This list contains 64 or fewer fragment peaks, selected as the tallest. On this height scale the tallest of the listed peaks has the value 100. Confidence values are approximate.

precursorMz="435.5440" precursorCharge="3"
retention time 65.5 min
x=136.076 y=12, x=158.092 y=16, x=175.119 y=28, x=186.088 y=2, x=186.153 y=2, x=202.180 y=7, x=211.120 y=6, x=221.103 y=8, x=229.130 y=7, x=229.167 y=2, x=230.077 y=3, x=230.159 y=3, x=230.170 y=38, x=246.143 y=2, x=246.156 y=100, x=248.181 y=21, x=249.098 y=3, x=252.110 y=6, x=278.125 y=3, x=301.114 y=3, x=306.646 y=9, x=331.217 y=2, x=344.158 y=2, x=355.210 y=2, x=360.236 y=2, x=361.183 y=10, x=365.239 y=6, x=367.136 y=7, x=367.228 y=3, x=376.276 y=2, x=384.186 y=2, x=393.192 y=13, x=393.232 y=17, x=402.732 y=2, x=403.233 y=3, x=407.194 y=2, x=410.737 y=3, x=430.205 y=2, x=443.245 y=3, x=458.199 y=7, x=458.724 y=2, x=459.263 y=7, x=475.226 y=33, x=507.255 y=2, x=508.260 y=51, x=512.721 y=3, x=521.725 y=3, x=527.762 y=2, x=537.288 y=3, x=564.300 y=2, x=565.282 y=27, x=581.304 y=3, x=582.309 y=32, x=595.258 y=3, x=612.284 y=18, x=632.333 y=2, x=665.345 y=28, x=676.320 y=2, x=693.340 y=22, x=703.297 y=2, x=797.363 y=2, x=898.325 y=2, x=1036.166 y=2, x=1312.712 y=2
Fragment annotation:
* 136.08 = Y immonium
* 158.09 = y1-NH3
* 175.12 = y1
* 186.09 = internal GQ
* 229.13 = y2-NH3
* 230.08 = internal ND
* 230.17 = cleaved tag
* 246.16 = y2
* 252.11 = internal HN
* 301.11 = internal DGQ
* 306.65 = y5^2
* 344.16 = y3-NH3
* 361.18 = y3
* 365.24 = a1
* 367.14 = internal HND
* 393.23 = b1
* 407.19 = b5-NH3^2
* 458.20 = y4-NH3
* 475.23 = y4
* 508.26 = b2
* 521.73 = b7-NH3^2
* 537.29 = a3
* 565.28 = b3
* 595.26 = y5-NH3
* 612.28 = y5
* 665.35 = a4
* 676.32 = b4-NH3
* 693.34 = b4
* 797.36 = y7
Top candidate: (+229.16)-YDGQHNDAR
Certainty: 99%
Mods: a TMT 6/10/11-plex tag on the N-terminus
Molecular formula: C51[13C]4H82N17[15N]O19
Calculated mass: 1303.6108 Da
Precursor mass error: -0.5 ppm
Bonds covered: 8 of 8
Protein: Glycerol-3-phosphate dehydrogenase, mitochondrial (GPD2, P43304)
Organism: Homo sapiens
Observed mass: 1303.610 Da

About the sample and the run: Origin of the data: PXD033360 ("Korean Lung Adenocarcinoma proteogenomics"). The sample analysed here came from Homo sapiens. Sample conditions: material: lung tissue; clinical group: never-smoker lung adenocarcinoma without EGFR or ALK alteration; extract: tryptic peptides, high-pH reversed-phase fraction, global proteome; fraction: 10. Protease used: trypsin. Fragmentation: HCD; instrument: Q Exactive.